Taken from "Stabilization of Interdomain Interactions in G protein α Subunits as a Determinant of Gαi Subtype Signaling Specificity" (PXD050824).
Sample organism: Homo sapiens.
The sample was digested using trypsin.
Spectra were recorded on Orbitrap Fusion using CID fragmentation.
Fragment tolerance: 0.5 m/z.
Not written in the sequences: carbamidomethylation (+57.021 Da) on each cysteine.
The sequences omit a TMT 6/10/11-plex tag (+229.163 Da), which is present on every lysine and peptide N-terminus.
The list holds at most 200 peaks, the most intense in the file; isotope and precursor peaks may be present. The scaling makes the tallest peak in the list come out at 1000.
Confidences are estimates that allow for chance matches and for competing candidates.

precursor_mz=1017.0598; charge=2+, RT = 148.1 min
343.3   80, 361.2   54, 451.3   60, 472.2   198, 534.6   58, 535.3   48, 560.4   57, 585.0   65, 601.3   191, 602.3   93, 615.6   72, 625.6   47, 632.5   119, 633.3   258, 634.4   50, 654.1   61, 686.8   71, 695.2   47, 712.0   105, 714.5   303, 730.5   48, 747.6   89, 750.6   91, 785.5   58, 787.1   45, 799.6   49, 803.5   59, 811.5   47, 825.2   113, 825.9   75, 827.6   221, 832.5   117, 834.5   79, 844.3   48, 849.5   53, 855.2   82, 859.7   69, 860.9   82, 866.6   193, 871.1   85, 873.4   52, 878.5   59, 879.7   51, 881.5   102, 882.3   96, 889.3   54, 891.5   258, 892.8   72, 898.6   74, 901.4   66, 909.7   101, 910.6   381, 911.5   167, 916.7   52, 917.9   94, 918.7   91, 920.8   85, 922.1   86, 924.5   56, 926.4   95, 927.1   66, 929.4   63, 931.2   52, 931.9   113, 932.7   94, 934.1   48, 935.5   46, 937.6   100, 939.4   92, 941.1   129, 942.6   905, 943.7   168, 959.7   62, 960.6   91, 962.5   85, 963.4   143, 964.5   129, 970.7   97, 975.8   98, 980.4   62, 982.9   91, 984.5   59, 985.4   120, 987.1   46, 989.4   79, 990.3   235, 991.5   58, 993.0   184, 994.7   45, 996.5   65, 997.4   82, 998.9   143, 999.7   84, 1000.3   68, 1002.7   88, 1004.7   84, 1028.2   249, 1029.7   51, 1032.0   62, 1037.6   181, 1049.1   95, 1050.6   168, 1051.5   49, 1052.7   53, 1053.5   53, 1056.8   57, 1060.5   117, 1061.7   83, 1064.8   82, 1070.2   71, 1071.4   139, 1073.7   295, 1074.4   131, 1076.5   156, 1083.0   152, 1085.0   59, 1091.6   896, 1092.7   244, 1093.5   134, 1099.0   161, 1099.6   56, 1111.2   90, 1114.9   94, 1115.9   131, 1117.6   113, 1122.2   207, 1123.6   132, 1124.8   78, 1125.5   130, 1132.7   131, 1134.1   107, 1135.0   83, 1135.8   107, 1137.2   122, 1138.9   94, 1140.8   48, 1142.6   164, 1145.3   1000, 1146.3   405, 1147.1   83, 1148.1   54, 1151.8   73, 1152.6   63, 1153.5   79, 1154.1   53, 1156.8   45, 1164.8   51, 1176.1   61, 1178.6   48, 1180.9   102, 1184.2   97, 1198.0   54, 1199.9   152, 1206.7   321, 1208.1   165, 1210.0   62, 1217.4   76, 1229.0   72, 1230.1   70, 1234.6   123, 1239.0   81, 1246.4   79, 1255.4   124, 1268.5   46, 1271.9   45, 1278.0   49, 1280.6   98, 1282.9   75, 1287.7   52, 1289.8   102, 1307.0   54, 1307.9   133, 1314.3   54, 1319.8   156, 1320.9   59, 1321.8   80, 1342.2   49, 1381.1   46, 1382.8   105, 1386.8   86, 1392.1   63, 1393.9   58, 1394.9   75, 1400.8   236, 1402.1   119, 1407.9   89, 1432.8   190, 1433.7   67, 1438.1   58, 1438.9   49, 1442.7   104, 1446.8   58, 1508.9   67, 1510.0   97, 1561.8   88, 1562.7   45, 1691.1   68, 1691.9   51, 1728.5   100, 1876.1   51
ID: LEELIDSLGSNPFLTR - 0.99
Theoretical neutral mass: 2032.1044 Da
Error: +0.3 ppm
Matched intensity: 25%
Bonds covered: 10 of 15
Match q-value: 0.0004
Taxon: Homo sapiens
Observed mass: 2032.105 Da
Fragment annotation: 633.3 y5+ | 834.5 y7+ | 891.5 y8+ | 1004.7 y9+ | 1091.6 y10+ | 1206.7 y11+ | 1319.8 y12+ | 1432.8 y13+ | 1561.8 y14+ | 343.3 b1+ | 472.2 b2+ | 601.3 b3+ | 714.5 b4+ | 827.6 b5+ | 942.6 b6+ | 1029.7 b7+ | 1142.6 b8+ | 1400.8 b11+ | 1382.8 b11-H2O+ | 799.6 a5+ | 602.3 b3+ M+1 | 634.4 y5+ M+1 | 943.7 b6+ M+1 | 1092.7 y10+ M+1 | 1320.9 y12+ M+1 | 1433.7 y13+ M+1 | 1562.7 y14+ M+1